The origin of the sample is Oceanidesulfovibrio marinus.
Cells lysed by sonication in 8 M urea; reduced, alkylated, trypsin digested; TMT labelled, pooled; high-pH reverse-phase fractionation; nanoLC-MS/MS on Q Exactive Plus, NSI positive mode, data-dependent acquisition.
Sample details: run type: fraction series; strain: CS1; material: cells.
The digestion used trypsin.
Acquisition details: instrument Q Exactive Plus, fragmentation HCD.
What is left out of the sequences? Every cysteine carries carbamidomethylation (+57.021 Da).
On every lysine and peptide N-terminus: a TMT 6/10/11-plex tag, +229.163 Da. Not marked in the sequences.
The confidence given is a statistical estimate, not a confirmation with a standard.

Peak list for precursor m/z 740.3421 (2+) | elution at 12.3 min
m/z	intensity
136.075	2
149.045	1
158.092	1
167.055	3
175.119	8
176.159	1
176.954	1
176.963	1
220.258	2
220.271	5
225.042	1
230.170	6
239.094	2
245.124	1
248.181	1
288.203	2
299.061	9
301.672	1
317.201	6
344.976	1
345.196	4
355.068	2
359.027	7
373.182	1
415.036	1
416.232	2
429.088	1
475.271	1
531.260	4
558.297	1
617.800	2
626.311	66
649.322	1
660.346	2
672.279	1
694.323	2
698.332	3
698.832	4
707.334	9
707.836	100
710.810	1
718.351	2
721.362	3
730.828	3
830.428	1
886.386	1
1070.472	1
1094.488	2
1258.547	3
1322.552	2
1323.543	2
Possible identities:
1. SHEDIESM[+15.9949]MR (low)
2. SHEDIESMM[+15.9949]R (low)
Too few site-determining ions to place the modification firmly.
Source protein: Acetyl-coenzyme A synthetase (acs, A0ABX6NI47)
Location: 2-11
Species: Oceanidesulfovibrio marinus
Fragment ions (best match):
136.075	2	?
149.045	1	?
158.092	1	y1-NH3
167.055	3	?
175.119	8	y1
176.159	1	?
176.954	1	?
176.963	1	?
220.258	2	?
220.271	5	?
225.042	1	?
230.170	6	intact tag
239.094	2	?
245.124	1	?
248.181	1	?
288.203	2	?
299.061	9	?
301.672	1	?
317.201	6	b1
344.976	1	?
345.196	4	?
355.068	2	?
359.027	7	?
373.182	1	?
415.036	1	?
416.232	2	?
429.088	1	?
475.271	1	?
531.260	4	?
558.297	1	?
617.800	2	?
626.311	66	?
649.322	1	?
660.346	2	?
672.279	1	?
694.323	2	?
698.332	3	b4
698.832	4	?
707.334	9	?
707.836	100	?
710.810	1	?
718.351	2	y6-CH4SO
721.362	3	?
730.828	3	?
830.428	1	?
886.386	1	?
1070.472	1	?
1094.488	2	?
1258.547	3	?
1322.552	2	?
1323.543	2	?